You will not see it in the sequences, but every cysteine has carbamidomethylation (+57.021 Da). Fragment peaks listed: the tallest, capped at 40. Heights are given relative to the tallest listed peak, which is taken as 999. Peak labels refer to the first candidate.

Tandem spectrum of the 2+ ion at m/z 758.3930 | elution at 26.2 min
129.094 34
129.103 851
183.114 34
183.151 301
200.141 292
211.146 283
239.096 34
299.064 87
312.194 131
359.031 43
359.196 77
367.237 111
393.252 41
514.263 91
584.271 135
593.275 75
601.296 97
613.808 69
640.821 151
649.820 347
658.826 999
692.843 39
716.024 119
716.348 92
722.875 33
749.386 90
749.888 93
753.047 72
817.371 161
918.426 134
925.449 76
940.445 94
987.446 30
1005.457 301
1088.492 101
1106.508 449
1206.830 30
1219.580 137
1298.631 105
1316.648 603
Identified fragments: {"y5": 514.26, "y6 +S": 601.30, "y8 +SE": 817.37, "y9 +T": 918.43, "y10 +S": 1005.46, "y11 +T": 1106.51, "y12 +L": 1219.58, "y13 +P": 1316.65, "y13^2+": 658.83, "y14^2+ +K": 722.88, "b2 +AK": 200.14, "b12^2+": 613.81, "b14^2+ +GT": 692.84, "y4-H2O": 359.20, "y10-H2O": 987.45, "y11-H2O": 1088.49, "y13-H2O": 1298.63, "y13-H2O^2+": 649.82, "b2-NH3": 183.11, "b4-NH3": 393.25, "p-H2O^2+": 749.39, "p-NH3^2+": 749.89, "internal PL-CO": 183.15, "internal PL": 211.15, "internal PLT": 312.19}
Peptide: AKPLTSTSESHSGTL (99%)
Calculated mass: 1514.7577 Da | Precursor error: +9.1 ppm | Explained intensity: 72% | Bond coverage: 11 of 14 | Measured neutral mass: 1514.771 Da | Residues whose order the peaks leave open: S8-E9, H11-S12, G13-T14

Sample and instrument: Organism of origin: Homo sapiens. Tandem mass spectra were obtained by HCD.